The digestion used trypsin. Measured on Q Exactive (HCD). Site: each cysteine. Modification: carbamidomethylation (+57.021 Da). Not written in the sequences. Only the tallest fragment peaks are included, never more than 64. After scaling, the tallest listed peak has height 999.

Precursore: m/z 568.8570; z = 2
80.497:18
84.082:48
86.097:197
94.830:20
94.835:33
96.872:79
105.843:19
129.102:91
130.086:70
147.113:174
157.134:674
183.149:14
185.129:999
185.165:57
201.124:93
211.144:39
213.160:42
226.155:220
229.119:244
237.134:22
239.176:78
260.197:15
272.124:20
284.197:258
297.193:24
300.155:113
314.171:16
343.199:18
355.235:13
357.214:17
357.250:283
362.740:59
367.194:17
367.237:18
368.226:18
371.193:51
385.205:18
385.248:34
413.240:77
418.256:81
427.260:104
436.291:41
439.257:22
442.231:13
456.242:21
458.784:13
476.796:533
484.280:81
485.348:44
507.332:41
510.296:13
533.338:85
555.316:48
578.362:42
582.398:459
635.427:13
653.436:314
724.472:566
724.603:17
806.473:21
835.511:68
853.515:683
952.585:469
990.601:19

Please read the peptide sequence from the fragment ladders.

The precursor at m/z 568.8570, charge 2+, has a neutral mass of 1135.699 Da.

Starting from water plus a proton (19.018), the y series reads from the C-terminus:
y1 147.113: +128.095 = K
y2 260.197: +113.084 = L/I
y3 357.250: +97.053 = P
y4 485.348: +128.098 = K
y5 582.398: +97.050 = P
y6 653.436: +71.038 = A
y7 724.472: +71.036 = A
y8 853.515: +129.043 = E
y9 952.585: +99.070 = V
What remains between the final y ion and the whole peptide (MH+)? 184.12 = a gap that may be A + L/I (this step gives no order)

b series, N-terminal end first, starting from the mass of a proton (1.007):
b2 185.129: +184.122 = a gap that may be A + L/I (this step gives no order)
b3 284.197: +99.068 = V
b4 413.240: +129.043 = E
b5 484.280: +71.040 = A
b6 555.316: +71.036 = A
b? 990.601: +435.285 = an unassigned stretch
Subtracting water and the last b ion from MH+: 128.10 = K

That gives [184.122]VEAAPKPLK; these steps do not settle the rest. L stands for leucine or isoleucine, which have the same mass.

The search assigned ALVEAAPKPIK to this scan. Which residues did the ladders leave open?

AL accounts for the 184.122 gap (calc. 184.121).
Calculated mass 1135.696 Da; observed 1135.699 Da.

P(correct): 0.99
Interpreted peaks:
147.113: y(1)
260.197: y(2)
357.250: y(3)
485.348: y(4)
582.398: y(5)
653.436: y(6)
724.472: y(7)
362.740: y(7)^2
853.515: y(8)
427.260: y(8)^2
952.585: y(9)
476.796: y(9)^2
533.338: y(10)^2
185.129: b(2)
284.197: b(3)
413.240: b(4)
484.280: b(5)
555.316: b(6)
439.257: b(9)^2
990.601: b(10)
129.102: y(1)-H2O
130.086: y(1)-NH3
835.511: y(8)-H2O
418.256: y(8)-H2O^2
157.134: a(2)
385.248: a(4)
183.149: internal-PI-CO
185.165: internal-LV-CO
201.124: internal-VE-CO
211.144: internal-PI
213.160: internal-LV
226.155: internal-PK
229.119: internal-VE
272.124: internal-EAA
297.193: internal-APK
300.155: internal-VEA
371.193: internal-VEAA
436.291: internal-PKPI
84.082: imm K-NH3
86.097: imm L/I